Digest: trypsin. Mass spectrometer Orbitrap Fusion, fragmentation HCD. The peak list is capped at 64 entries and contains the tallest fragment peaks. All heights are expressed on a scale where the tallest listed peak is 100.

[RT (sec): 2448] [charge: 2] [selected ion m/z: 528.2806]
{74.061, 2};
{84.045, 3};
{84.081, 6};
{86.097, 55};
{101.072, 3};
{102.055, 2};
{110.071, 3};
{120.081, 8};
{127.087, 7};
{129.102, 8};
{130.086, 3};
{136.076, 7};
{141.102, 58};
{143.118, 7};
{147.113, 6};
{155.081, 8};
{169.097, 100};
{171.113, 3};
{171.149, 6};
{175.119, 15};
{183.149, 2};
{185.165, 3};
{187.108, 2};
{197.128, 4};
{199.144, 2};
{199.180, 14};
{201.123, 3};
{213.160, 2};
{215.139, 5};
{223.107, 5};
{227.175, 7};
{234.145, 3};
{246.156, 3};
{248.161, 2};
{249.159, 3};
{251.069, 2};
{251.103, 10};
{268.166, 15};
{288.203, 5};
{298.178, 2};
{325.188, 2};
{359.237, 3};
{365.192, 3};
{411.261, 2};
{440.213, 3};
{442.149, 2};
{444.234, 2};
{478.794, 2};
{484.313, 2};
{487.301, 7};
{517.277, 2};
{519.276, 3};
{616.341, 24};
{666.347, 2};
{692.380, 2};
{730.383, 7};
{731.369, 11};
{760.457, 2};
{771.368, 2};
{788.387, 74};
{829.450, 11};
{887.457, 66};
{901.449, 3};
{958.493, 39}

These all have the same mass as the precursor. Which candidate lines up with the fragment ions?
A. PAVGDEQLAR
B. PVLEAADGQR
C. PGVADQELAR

PAVGDEQLAR, option A.

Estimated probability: 99%
Labelled peaks: 175.12 y1 +R, 246.16 y2 +A, 359.24 y3 +L, 487.30 y4 +Q, 616.34 y5 +E, 731.37 y6 +D, 788.39 y7 +G, 887.46 y8 +V, 444.23 y8²⁺, 958.49 y9 +A, 169.10 b2 +PA, 268.17 b3 +V, 325.19 b4 +G, 440.21 b5 +D, 771.37 y7-NH3, 141.10 a2, 519.28 prec-H2O²⁺, 143.12 int(AV-CO), 171.11 int(AV), 84.05 E-H2O immonium, 86.10 L/I immonium, 101.07 Q immonium, 102.06 E immonium